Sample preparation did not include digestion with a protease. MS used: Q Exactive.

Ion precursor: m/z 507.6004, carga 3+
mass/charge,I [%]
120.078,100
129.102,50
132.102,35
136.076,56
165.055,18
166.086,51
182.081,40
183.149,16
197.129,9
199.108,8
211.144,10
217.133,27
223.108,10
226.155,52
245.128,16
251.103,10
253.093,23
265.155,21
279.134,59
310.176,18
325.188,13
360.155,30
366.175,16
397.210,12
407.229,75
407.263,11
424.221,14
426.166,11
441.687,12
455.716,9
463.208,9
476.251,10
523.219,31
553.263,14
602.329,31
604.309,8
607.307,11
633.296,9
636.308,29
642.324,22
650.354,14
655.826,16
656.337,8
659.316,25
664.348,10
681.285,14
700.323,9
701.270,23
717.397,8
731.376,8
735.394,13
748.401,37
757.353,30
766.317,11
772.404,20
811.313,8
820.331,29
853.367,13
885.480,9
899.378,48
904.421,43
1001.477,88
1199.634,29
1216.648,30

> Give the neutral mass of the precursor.
Evaluating 3 × (m/z − 1.00728) gives 1519.779 Da.

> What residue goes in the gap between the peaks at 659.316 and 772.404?
The gap is 113.088, which matches leucine or isoleucine (L/I), residue mass 113.084.

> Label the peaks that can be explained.
182.08 -> y1, 310.18 -> y2, 407.23 -> y3, 659.32 -> y5, 772.40 -> y6, 885.48 -> y7, 655.83 -> y10++, 211.14 -> b2, 636.31 -> b5, 731.38 -> b6-H2O, 183.15 -> a2, 360.16 -> int. PFD, 366.18 -> int. IHD, 426.17 -> int. FDY, 523.22 -> int. PFDY, 136.08 -> imm(Y)

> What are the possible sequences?
LPFDYIIHDPKY
Confidence: confident